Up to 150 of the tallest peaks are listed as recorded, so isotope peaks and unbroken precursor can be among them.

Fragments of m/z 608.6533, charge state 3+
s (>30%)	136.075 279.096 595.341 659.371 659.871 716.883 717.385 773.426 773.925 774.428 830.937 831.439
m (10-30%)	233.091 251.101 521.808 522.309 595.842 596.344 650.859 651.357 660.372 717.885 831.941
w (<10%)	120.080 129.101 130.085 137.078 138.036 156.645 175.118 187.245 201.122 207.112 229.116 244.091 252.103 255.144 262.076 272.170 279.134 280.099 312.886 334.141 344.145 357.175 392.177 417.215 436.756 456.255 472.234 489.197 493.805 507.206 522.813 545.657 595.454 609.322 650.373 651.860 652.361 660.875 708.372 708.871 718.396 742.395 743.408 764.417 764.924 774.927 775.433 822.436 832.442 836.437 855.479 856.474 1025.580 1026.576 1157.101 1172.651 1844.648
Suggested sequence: YDLDQFGIIFRPSPR
Confidence in the match: high, 99%
PTMs: none
Molecular formula: C85H126N22O23
Theoretical neutral mass: 1822.9366 Da
Error: +0.8 ppm
Backbone bonds with an ion: 10 of 14
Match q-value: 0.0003
Measured neutral mass: 1822.938 Da
Stretches of unproven order: G7-I8, I9-R11, P12-S13
Peak identities: y1 = 175.118 | y2 = 272.170 | y4 = 456.255 | y7^2 = 436.756 | y9^2 = 521.808 | y10^2 = 595.341 | y11^2 = 659.371 | y12^2 = 716.883 | y13^2 = 773.426 | y14^2 = 830.937 | b2 = 279.096 | b3 = 392.177 | b4 = 507.206 | y2-NH3 = 255.144 | y6-NH3 = 742.395 | y7-NH3 = 855.479 | y9-NH3 = 1025.580 | y10-NH3 = 1172.651 | y11-NH3^2 = 650.859 | y12-NH3^2 = 708.372 | y13-H2O^2 = 764.417 | b4-H2O = 489.197 | a2 = 251.101 | int DL-CO = 201.122 | int DL = 229.116 | int DQ = 244.091 | int DLD = 344.145 | int LDQ = 357.175 | imm F = 120.080 | imm Y = 136.075 | imm Y 13C = 137.078 | a2 13C = 252.103 | b2 13C = 280.099 | y9^2 13C = 522.309 | y9^2 13C2 = 522.813 | y10^2 13C = 595.842 | y10^2 13C2 = 596.344 | y11-NH3^2 13C = 651.357 | y11-NH3^2 13C2 = 651.860 | y11-NH3^2 13C3 = 652.361 | y11^2 13C = 659.871 | y11^2 13C2 = 660.372 | y11^2 13C3 = 660.875 | y12-NH3^2 13C = 708.871 | y12^2 13C = 717.385 | y12^2 13C2 = 717.885 | y13-H2O^2 13C = 764.924 | y13^2 13C = 773.925 | y13^2 13C2 = 774.428 | y13^2 13C3 = 774.927 | y14^2 13C = 831.439 | y14^2 13C2 = 831.941 | y14^2 13C3 = 832.442 | y9-NH3 13C = 1026.576

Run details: The digesting enzyme was trypsin. MS2 spectra: HCD, acquired on Orbitrap Exploris 480.